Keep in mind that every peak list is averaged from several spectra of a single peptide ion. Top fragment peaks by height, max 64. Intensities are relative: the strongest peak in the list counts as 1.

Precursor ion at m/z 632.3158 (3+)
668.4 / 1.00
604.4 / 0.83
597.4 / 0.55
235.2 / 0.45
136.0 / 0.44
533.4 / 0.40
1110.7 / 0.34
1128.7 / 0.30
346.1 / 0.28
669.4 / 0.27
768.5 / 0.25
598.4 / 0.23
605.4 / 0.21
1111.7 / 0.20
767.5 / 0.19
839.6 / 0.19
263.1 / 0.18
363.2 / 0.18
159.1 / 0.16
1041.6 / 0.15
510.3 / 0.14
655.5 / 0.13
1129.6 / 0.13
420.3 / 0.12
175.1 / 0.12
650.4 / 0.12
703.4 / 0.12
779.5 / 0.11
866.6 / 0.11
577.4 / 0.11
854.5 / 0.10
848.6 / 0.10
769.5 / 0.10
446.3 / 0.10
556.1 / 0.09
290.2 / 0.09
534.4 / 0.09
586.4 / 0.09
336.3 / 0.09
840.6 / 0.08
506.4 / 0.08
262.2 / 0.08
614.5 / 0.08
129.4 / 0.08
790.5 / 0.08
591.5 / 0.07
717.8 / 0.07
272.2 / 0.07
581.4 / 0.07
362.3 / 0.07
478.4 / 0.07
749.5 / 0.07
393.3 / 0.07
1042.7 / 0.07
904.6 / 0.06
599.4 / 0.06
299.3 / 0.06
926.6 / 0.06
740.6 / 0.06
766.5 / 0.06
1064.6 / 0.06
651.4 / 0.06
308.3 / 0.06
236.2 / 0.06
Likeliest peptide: YVVVHGIASDSVASM(+15.99)TSR (99%)
PTMs: oxidation on M15
Molecular formula: C80H131N23O28S
Monoisotopic mass: 1893.9255 Da
Matched intensity: 60%
Backbone bonds with an ion: 16 of 17
Explained peaks:
668.4 y(6)
597.4 y(5)
235.2 a(2)
136.0 Y immonium
1110.7 b(11)-H2O
1128.7 b(11)
669.4 y(6) isotope
768.5 b(7)
1111.7 b(11)-H2O isotope
767.5 y(7)
839.6 b(8)
263.1 b(2)
363.2 y(3)
1041.6 b(10)
510.3 y(4)
655.5 b(6)
1129.6 b(11) isotope
420.3 b(8)++
175.1 y(1)
866.6 y(17)++
854.5 y(8)
769.5 b(7) isotope
840.6 b(8) isotope
262.2 y(2)
614.5 b(12)++
717.8 y(14)++
362.3 b(3)
749.5 y(7)-H2O
1042.7 b(10) isotope
299.3 y(5)++
926.6 b(9)
740.6 a(7)

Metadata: The sample was prepared from Zea mays. How were the ions fragmented? By HCD. Fragment m/z values are accurate only to about 0.5.